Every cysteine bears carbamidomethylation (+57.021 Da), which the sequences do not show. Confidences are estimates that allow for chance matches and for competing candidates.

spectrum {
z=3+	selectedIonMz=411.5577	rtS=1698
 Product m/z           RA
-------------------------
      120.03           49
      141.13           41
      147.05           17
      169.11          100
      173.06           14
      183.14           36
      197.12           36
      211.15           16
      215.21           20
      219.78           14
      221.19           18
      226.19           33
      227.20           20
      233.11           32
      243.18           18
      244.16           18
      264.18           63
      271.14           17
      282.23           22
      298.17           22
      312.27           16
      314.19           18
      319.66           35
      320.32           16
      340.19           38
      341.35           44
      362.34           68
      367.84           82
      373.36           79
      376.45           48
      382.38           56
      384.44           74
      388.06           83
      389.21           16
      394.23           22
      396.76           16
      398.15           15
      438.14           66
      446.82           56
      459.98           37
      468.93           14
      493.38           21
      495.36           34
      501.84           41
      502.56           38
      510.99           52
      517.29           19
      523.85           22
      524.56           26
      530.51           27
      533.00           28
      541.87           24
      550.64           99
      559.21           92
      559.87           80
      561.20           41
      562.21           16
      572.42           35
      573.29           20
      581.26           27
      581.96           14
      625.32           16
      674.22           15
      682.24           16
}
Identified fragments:
147.05 y1 +K
319.66 y6^2
398.15 y8^2 +AS
510.99 y10^2 +PQ
561.20 y11^2 +T
438.14 b4
459.98 b9^2
495.36 b10^2 +A
226.19 y2-H2O
394.23 y4-H2O
282.23 a3
Potential peptides:
- (pyro)-QTPQASKPPAPK (0.75)
Neutral mass: 1231.651 Da

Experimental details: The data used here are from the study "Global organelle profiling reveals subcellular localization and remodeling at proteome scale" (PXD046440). Species in the dataset: Homo sapiens and Human coronavirus OC43. The peptides come from proteins digested with trypsin. Recorded with HCD fragmentation (instrument: Orbitrap Fusion Lumos). Fragment m/z values are accurate only to about 0.5.